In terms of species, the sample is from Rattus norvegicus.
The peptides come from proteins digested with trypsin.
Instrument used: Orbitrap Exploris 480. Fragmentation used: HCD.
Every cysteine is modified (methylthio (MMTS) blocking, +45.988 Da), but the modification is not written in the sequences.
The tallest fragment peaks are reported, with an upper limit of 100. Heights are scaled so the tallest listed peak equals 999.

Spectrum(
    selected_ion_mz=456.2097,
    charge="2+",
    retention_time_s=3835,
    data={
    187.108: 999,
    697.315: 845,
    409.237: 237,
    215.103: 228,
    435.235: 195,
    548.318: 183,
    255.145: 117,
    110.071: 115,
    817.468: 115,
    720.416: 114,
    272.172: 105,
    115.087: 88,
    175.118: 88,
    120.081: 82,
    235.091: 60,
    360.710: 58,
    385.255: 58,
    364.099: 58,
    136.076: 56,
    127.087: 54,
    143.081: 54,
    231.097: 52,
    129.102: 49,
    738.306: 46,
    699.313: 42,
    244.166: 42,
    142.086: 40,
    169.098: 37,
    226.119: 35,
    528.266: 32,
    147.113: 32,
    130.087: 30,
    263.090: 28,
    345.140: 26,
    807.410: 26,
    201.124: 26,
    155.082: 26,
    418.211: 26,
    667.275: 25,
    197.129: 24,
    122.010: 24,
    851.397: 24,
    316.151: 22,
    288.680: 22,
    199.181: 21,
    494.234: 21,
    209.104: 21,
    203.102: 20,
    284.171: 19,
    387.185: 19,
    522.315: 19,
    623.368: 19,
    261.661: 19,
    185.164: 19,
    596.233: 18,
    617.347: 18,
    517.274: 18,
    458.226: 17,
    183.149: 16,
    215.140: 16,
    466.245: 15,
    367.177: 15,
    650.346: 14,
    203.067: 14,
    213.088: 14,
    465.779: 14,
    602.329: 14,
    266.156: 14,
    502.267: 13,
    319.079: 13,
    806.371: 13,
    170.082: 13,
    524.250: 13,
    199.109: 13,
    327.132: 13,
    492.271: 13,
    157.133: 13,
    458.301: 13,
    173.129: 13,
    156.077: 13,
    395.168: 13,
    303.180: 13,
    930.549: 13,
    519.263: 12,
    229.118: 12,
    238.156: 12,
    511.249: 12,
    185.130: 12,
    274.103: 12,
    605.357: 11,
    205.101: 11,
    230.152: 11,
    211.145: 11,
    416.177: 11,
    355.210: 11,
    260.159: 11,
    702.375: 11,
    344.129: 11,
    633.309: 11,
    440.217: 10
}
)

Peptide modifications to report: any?
Nope.

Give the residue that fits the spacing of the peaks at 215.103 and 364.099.
The interval measures 148.996 and matches cysteine (C) with methylthio (MMTS) blocking, residue mass 148.997.

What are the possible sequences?
1. DVCLYPR: 98%

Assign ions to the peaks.
- 136.076: immonium Y
- 175.118: y1
- 187.108: a2
- 215.103: b2
- 235.091: internal-CL-CO
- 255.145: y2-NH3
- 263.090: internal-CL
- 272.172: y2
- 364.099: b3
- 418.211: y3-NH3
- 435.235: y3
- 548.318: y4
- 697.315: y5

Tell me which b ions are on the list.
b2 and b3.